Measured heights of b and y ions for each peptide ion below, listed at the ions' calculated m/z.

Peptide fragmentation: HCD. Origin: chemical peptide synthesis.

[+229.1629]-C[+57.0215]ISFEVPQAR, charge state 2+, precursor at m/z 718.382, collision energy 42
(175.1190,0.910) = y(1)+;
(246.1561,0.160) = y(2)+;
(374.2146,0.040) = y(3)+;
(390.2009,1.000) = b(1)+;
(471.2674,0.530) = y(4)+;
(503.2849,0.270) = b(2)+;
(570.3358,0.420) = y(5)+;
(590.3170,0.440) = b(3)+;
(699.3784,0.050) = y(6)+;
(737.3854,0.240) = b(4)+;
(846.4468,0.050) = y(7)+;
(866.4280,0.510) = b(5)+;
(933.4789,0.110) = y(8)+;
(965.4964,0.080) = b(6)+;
(1046.5629,0.070) = y(9)+;
(1190.6077,0.020) = b(8)+

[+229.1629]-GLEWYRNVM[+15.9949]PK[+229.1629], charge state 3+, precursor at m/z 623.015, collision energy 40
(237.1679,0.110) = y(2)++;
(287.1917,0.190) = b(1)+;
(376.2757,0.330) = y(1)+;
(400.2757,0.180) = b(2)+;
(473.3285,1.000) = y(2)+;
(517.7847,0.240) = b(6)++;
(529.3184,0.790) = b(3)+;
(574.8062,0.120) = b(7)++;
(620.3639,0.030) = y(3)+;
(624.3403,0.110) = b(8)++;
(715.3976,0.550) = b(4)+;
(833.4752,0.020) = y(5)+;
(878.4610,0.210) = b(5)+;
(1034.5621,0.020) = b(6)+;
(1148.6050,0.030) = b(7)+;
(1247.6735,0.040) = b(8)+

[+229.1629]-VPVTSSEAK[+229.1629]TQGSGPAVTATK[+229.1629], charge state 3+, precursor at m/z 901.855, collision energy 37
(329.2386,1.000) = b(1)+;
(376.2757,0.170) = y(1)+;
(426.2914,0.030) = b(2)+;
(477.3234,0.130) = y(2)+;
(525.3598,0.060) = b(3)+;
(548.3605,0.150) = y(3)+;
(626.4075,0.020) = b(4)+;
(649.4082,0.270) = y(4)+;
(679.4082,0.070) = b(9)++;
(713.4395,0.010) = b(5)+;
(729.9321,0.030) = b(10)++;
(748.4766,0.070) = y(5)+;
(793.9614,0.050) = b(11)++;
(819.5137,0.010) = y(6)+;
(822.4720,0.020) = b(12)++;
(852.5065,0.070) = y(13)++;
(865.9881,0.030) = b(13)++;
(888.0250,0.080) = y(14)++;
(894.4988,0.050) = b(14)++;
(916.5665,0.090) = y(7)+;
(929.5141,0.040) = b(7)+;
(952.5463,0.020) = y(15)++;
(973.5880,0.100) = y(8)+;
(978.5438,0.050) = b(16)++;
(1000.5513,0.020) = b(8)+;
(1028.0780,0.020) = b(17)++;
(1039.5784,0.060) = y(17)++;
(1060.6200,0.050) = y(9)+;
(1090.1022,0.070) = y(18)++;
(1117.6415,0.100) = y(10)+;
(1139.6364,0.030) = y(19)++;
(1164.6442,0.010) = b(20)++;
(1188.1627,0.430) = y(20)++;
(1245.7001,0.040) = y(11)+;
(1346.7477,0.050) = y(12)+

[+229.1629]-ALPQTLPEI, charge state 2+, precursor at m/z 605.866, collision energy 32
(261.1445,0.080) = y(2)+;
(301.2073,0.040) = b(1)+;
(358.1973,1.000) = y(3)+;
(414.2914,0.440) = b(2)+;
(471.2813,0.030) = y(4)+;
(639.4027,0.140) = b(4)+;
(740.4504,0.570) = b(5)+;
(853.5345,0.520) = b(6)+

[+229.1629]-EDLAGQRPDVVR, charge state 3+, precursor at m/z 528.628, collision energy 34
(175.1190,0.779) = y(1)+;
(274.1874,0.052) = y(2)+;
(293.1714,0.130) = y(5)++;
(359.2128,0.091) = b(1)+;
(371.2219,0.026) = y(6)++;
(373.2558,0.675) = y(3)+;
(463.7620,0.039) = y(8)++;
(474.2397,0.688) = b(2)+;
(488.2827,0.052) = y(4)+;
(499.2805,0.039) = y(9)++;
(500.2747,0.260) = b(7)++;
(555.8226,0.532) = y(10)++;
(585.3355,0.584) = y(5)+;
(587.3238,0.351) = b(3)+;
(606.3145,1.000) = b(9)++;
(613.3360,0.078) = y(11)++;
(655.8488,0.325) = b(10)++;
(658.3609,0.273) = b(4)+;
(705.3829,0.286) = b(11)++;
(715.3824,0.520) = b(5)+;
(843.4410,0.039) = b(6)+

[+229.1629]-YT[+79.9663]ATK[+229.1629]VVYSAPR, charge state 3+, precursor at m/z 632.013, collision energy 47
(175.1190,1.000) = y(1)+;
(272.1717,0.650) = y(2)+;
(343.2088,0.260) = y(3)+;
(393.2336,0.610) = b(1)+;
(430.2408,0.320) = y(4)+;
(552.2988,0.070) = b(5)++;
(574.8531,0.090) = y(8)++;
(593.3042,0.310) = y(5)+;
(601.8329,0.070) = b(6)++;
(625.3770,0.100) = y(9)++;
(660.8955,0.120) = y(10)++;
(692.3726,0.280) = y(6)+;
(791.4410,0.240) = y(7)+

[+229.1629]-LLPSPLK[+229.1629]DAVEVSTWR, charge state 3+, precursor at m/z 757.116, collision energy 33
(175.1190,0.180) = y(1)+;
(343.2543,0.630) = b(1)+;
(361.1983,0.040) = y(2)+;
(456.3383,0.660) = b(2)+;
(462.2459,0.010) = y(3)+;
(549.2780,0.050) = y(4)+;
(604.4125,0.110) = b(7)++;
(640.4232,0.080) = b(4)+;
(648.3464,0.120) = y(5)+;
(661.9260,0.340) = b(8)++;
(697.4446,0.100) = b(9)++;
(710.3933,0.070) = y(10)++;
(746.9788,0.150) = b(10)++;
(766.9354,0.010) = y(11)++;
(777.3890,0.060) = y(6)+;
(811.5001,0.290) = b(11)++;
(815.4617,0.240) = y(12)++;
(858.9777,0.070) = y(13)++;
(861.0343,0.100) = b(12)++;
(876.4574,0.050) = y(7)+;
(904.5503,0.080) = b(13)++;
(907.5042,1.000) = y(14)++;
(947.4945,0.250) = y(8)+;
(955.0742,0.050) = b(14)++;
(964.0461,0.350) = y(15)++;
(1048.1138,0.060) = b(15)++;
(1062.5215,0.090) = y(9)+

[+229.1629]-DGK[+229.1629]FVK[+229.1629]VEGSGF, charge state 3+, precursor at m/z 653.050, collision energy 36
(166.0863,0.213) = y(1)+;
(223.1077,0.230) = y(2)+;
(310.1397,0.049) = y(3)+;
(345.1971,1.000) = b(1)+;
(367.1612,0.049) = y(4)+;
(380.2419,0.197) = b(3)++;
(402.2186,0.066) = b(2)+;
(453.7761,0.295) = b(4)++;
(496.2038,0.049) = y(5)+;
(503.3103,0.311) = b(5)++;
(595.2722,0.033) = y(6)+;
(681.9393,0.328) = b(6)++;
(731.4734,0.115) = b(7)++;
(795.9948,0.131) = b(8)++;
(806.9768,0.771) = y(11)++;
(824.5055,0.066) = b(9)++;
(868.0215,0.066) = b(10)++;
(896.5322,0.049) = b(11)++;
(906.5449,0.082) = b(4)+;
(952.5301,0.197) = y(7)+;
(1005.6133,0.066) = b(5)+;
(1051.5985,0.098) = y(8)+;
(1198.6670,0.049) = y(9)+

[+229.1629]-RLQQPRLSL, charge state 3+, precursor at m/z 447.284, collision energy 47
(132.1019,0.651) = y(1)+;
(193.6393,0.587) = b(1)++;
(219.1339,0.397) = y(2)+;
(250.1813,0.111) = b(2)++;
(314.2106,0.698) = b(3)++;
(357.2189,0.032) = y(6)++;
(378.2399,1.000) = b(4)++;
(386.2713,0.206) = b(1)+;
(426.7663,0.683) = b(5)++;
(488.3191,0.159) = y(4)+;
(499.3554,0.810) = b(2)+;
(504.8168,0.032) = b(6)++;
(585.3719,0.683) = y(5)+;
(627.4139,0.333) = b(3)+;
(713.4304,0.143) = y(6)+;
(755.4725,0.175) = b(4)+;
(841.4890,0.190) = y(7)+;
(852.5253,0.111) = b(5)+;
(954.5731,0.063) = y(8)+

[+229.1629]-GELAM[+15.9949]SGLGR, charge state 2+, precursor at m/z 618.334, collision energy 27
(175.1190,0.744) = y(1)+;
(232.1404,0.159) = y(2)+;
(287.1917,0.171) = b(1)+;
(402.2459,0.305) = y(4)+;
(416.2343,1.000) = b(2)+;
(489.2780,0.268) = y(5)+;
(529.3184,0.390) = b(3)+;
(600.3555,0.610) = b(4)+;
(707.3505,0.195) = y(7)+;
(747.3909,0.281) = b(5)+;
(820.4346,0.293) = y(8)+;
(834.4229,0.122) = b(6)+;
(891.4443,0.354) = b(7)+;
(1004.5284,0.268) = b(8)+;
(1061.5498,0.305) = b(9)+

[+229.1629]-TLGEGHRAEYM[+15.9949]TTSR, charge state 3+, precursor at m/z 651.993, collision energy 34
(175.1190,1.000) = y(1)+;
(262.1510,0.157) = y(2)+;
(331.2179,0.414) = b(1)+;
(363.1987,0.286) = y(3)+;
(412.7268,0.100) = b(6)++;
(444.3019,0.129) = b(2)+;
(464.2463,0.157) = y(4)+;
(487.7160,0.114) = y(8)++;
(490.7774,0.229) = b(7)++;
(501.3234,0.171) = b(3)+;
(526.2960,0.071) = b(8)++;
(590.8173,0.414) = b(9)++;
(634.2960,0.057) = y(10)++;
(662.8068,0.057) = y(11)++;
(672.3489,0.414) = b(10)++;
(687.3875,0.414) = b(5)+;
(774.3451,0.057) = y(6)+;
(824.4464,0.129) = b(6)+;
(974.4247,0.457) = y(8)+

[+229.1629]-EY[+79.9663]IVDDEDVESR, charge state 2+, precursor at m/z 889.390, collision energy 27
(175.1190,0.210) = y(1)+;
(262.1510,0.800) = y(2)+;
(359.2128,0.160) = b(1)+;
(391.1936,0.100) = y(3)+;
(490.2620,1.000) = y(4)+;
(602.2424,0.110) = b(2)+;
(605.2889,0.230) = y(5)+;
(715.3265,0.180) = b(3)+;
(734.3315,0.710) = y(6)+;
(814.3950,0.250) = b(4)+;
(929.4219,0.800) = b(5)+;
(964.3854,0.160) = y(8)+;
(1044.4489,0.580) = b(6)+;
(1063.4539,0.070) = y(9)+;
(1173.4915,0.160) = b(7)+;
(1176.5378,0.070) = y(10)+;
(1288.5183,0.580) = b(8)+;
(1387.5868,0.120) = b(9)+;
(1516.6294,0.310) = b(10)+;
(1603.6614,0.050) = b(11)+

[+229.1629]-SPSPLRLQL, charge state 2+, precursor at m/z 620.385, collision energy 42
(132.1019,0.040) = y(1)+;
(260.1605,0.110) = y(2)+;
(317.2022,0.810) = b(1)+;
(370.2449,0.020) = y(6)++;
(414.2550,0.020) = b(2)+;
(434.2661,0.320) = b(6)++;
(490.8082,0.060) = b(7)++;
(501.2870,1.000) = b(3)+;
(529.3456,0.060) = y(4)+;
(554.8375,0.120) = b(8)++;
(642.4297,0.030) = y(5)+;
(711.4238,0.260) = b(5)+;
(739.4825,0.220) = y(6)+;
(826.5145,0.120) = y(7)+;
(923.5673,0.770) = y(8)+;
(980.6090,0.030) = b(7)+